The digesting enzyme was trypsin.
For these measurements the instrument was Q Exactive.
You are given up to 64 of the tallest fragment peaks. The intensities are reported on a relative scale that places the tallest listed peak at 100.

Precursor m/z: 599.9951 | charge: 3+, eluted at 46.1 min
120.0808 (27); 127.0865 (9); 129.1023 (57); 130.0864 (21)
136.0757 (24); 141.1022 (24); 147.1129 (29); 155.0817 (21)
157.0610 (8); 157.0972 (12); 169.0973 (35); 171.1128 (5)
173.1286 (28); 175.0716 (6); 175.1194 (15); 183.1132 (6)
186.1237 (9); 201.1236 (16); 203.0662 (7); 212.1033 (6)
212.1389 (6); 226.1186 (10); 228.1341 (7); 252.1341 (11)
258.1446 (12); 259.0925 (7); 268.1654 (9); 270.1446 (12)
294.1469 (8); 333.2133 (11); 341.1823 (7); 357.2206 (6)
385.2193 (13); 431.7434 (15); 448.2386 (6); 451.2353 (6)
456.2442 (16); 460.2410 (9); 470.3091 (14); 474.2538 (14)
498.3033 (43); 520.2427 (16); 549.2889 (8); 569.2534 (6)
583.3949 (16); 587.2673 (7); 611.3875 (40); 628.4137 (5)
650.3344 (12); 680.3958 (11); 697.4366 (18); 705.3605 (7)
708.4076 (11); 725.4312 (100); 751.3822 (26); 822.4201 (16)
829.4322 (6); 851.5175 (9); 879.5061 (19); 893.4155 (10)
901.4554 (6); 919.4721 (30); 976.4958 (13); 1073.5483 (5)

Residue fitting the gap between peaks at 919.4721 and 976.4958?
They sit 57.0237 apart, and that matches glycine (G) (residue mass 57.0215).

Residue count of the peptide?
Its length is 17 residues.

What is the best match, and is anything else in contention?
1) REVLLNPGPATTTDSVK 99%

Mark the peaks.
147.1129 y1 +K; 333.2133 y3 +SV; 448.2386 y4 +D; 549.2889 y5 +T; 650.3344 y6 +T; 751.3822 y7 +T; 822.4201 y8 +A; 919.4721 y9 +P; 460.2410 y9^2; 976.4958 y10 +G; 1073.5483 y11 +P; 385.2193 b3 +REV; 498.3033 b4 +L; 611.3875 b5 +L; 725.4312 b6 +N; 879.5061 b8 +PG; 129.1023 y1-18; 130.0864 y1-17; 901.4554 y9-18; 451.2353 y9-18^2; 708.4076 b6-17; 431.7434 b8-17^2; 357.2206 a3; 470.3091 a4; 583.3949 a5; 697.4366 a6; 127.0865 int PG-28; 141.1022 int PA-28; 155.0817 int PG; 169.0973 int PA; 175.0716 int DS-28; 203.0662 int DS; 212.1033 int NP; 226.1186 int GPA; 228.1341 int LN; 252.1341 int PGP; 270.1446 int PAT; 587.2673 int PATTTD

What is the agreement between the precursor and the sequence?
Calculated m/z 599.9950 implies an error of +0.1 ppm.

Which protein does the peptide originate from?
Bifunctional 2-aminoethylphosphonate cytidylyltransferase/aminotransferase (pntC, Q73MU2), residues 249 to 265.

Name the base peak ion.
The peak at m/z 725.4312 is the ion b6, which here means the first 6 residues (REVLLN), charge 1+.